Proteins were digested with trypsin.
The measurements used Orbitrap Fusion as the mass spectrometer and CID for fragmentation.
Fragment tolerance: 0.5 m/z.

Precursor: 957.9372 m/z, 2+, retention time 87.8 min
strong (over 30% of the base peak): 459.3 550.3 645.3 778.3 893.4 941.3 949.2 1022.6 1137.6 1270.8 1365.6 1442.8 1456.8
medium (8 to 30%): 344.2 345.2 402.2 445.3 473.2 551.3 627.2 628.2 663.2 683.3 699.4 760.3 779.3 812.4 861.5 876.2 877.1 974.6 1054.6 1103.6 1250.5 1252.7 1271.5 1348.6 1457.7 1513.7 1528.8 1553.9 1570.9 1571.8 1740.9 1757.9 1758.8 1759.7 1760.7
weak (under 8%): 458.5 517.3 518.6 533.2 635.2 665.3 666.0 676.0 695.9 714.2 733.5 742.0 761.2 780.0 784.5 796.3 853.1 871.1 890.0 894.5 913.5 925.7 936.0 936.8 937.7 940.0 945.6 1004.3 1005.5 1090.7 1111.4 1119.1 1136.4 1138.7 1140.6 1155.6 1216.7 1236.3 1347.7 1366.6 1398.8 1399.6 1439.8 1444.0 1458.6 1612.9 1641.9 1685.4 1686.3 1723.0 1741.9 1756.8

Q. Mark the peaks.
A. 550.3 [y4], 665.3 [y5], 1022.6 [y8], 1137.6 [y9], 1252.7 [y10], 627.2 [y10++], 1399.6 [y11], 1456.8 [y12], 1571.8 [y13], 344.2 [b1], 459.3 [b2], 663.2 [b4], 778.3 [b5], 1136.4 [b8], 1250.5 [b9], 1365.6 [b10], 1528.8 [b11], 1641.9 [b12], 1740.9 [b13], 1439.8 [y12-NH3], 1553.9 [y13-H2O], 645.3 [b4-H2O], 760.3 [b5-H2O], 1347.7 [b10-H2O], 1348.6 [b10-NH3], 893.4 [y7 or b6], 949.2 [precursor-H2O++], 551.3 [y4 isotope], 761.2 [b5-H2O isotope], 779.3 [b5 isotope], 1138.7 [y9 isotope], 1366.6 [b10 isotope], 1457.7 [y12 isotope], 1741.9 [b13 isotope]

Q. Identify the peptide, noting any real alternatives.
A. (tmt)-NDGFDDENNDYIVR
Confidence in the match: high

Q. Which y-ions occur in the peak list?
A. y4, y5, y8, y9, y10, y11, y12 and y13.

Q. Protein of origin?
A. dual-specificity kinase (PAPYR_1970, A0ABQ8USH9), residues 147 to 160.